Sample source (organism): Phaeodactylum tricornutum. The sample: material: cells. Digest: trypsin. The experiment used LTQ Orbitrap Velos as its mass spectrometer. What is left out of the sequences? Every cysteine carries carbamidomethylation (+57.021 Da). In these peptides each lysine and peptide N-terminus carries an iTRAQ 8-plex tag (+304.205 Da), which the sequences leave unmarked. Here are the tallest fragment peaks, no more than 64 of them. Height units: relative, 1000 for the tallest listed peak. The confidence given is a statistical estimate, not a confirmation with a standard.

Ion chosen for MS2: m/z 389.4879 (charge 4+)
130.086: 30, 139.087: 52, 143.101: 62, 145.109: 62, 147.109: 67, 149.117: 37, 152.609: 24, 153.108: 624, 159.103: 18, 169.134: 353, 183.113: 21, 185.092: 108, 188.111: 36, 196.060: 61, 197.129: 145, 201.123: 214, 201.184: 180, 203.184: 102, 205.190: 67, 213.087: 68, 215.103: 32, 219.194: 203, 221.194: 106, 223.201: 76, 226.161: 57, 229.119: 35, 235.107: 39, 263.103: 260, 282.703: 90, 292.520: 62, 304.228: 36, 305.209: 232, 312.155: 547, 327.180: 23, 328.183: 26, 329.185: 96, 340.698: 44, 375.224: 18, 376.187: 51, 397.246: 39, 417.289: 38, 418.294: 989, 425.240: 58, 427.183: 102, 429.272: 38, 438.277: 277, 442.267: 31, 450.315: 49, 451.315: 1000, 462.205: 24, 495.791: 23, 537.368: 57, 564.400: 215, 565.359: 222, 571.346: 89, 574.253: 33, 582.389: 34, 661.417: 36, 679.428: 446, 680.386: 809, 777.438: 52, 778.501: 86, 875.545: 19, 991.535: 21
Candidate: LFDPVDLK (confidence 99%)
Formula: C59[13C]14H119N15[15N]2O19; Intensity explained: 73%; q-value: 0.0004; From protein: Serine-threonine kinase receptor-associated protein (PTTT1_LOCUS19441, A0A8J9SUN8); Position in protein: 217-224; Organism: Phaeodactylum tricornutum; Neutral mass: 1553.922 Da
Ions assigned: 451.315 = y1, 418.294 = b1, 680.386 = b3, 312.155 = int(DPV), 679.428 = y3, 169.134 = int(PV-CO), 438.277 = y5 2+, 263.103 = int(FD), 305.209 = whole tag, 565.359 = b2, 564.400 = y2, 201.123 = int(DL-CO), 197.129 = int(PV), 185.092 = int(DP-CO), 427.183 = int(DPVD), 282.703 = y2 2+, 778.501 = y4, 213.087 = int(DP), 425.240 = int(PVDL), 226.161 = y1 2+, 537.368 = a2, 777.438 = b4, 235.107 = int(FD-CO), 429.272 = y5-H2O 2+, 661.417 = y3-H2O, 229.119 = int(DL), 215.103 = int(VD), 328.183 = int(VDL), 495.791 = y6 2+, 991.535 = b6, 875.545 = y5